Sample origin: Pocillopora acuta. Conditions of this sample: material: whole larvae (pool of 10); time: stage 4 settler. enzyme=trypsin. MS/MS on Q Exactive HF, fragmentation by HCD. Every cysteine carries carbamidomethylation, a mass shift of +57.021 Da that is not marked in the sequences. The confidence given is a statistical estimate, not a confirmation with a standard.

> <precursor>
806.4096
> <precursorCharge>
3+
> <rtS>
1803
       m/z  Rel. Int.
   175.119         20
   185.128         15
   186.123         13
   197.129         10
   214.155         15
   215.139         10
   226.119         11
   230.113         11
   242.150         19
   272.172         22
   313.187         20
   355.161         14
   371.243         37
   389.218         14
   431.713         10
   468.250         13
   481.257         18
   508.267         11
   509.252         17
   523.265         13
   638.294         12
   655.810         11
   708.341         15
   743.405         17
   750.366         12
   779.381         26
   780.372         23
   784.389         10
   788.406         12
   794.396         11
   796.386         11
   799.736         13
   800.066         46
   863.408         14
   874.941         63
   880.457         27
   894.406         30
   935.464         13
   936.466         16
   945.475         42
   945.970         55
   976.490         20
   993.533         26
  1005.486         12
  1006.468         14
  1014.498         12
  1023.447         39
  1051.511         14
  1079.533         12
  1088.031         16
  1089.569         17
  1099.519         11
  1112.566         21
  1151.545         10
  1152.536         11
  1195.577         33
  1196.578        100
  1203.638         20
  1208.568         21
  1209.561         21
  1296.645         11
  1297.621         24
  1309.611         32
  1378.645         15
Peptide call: LAQEAGVPEGCVNVIHGTVDPVR (highly likely, 90%)
Chemical formula: C103H169N31O34S
Monoisotopic mass: 2416.2169 Da
Intensity explained: 16%
Cleavages seen: 7 of 22
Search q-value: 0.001
Identified fragments: 175.119 -> y1 | 185.128 -> b2 | 186.123 -> y3++ | 313.187 -> b3 | 371.243 -> y3 | 743.405 -> y7 | 874.941 -> y16++ | 880.457 -> y8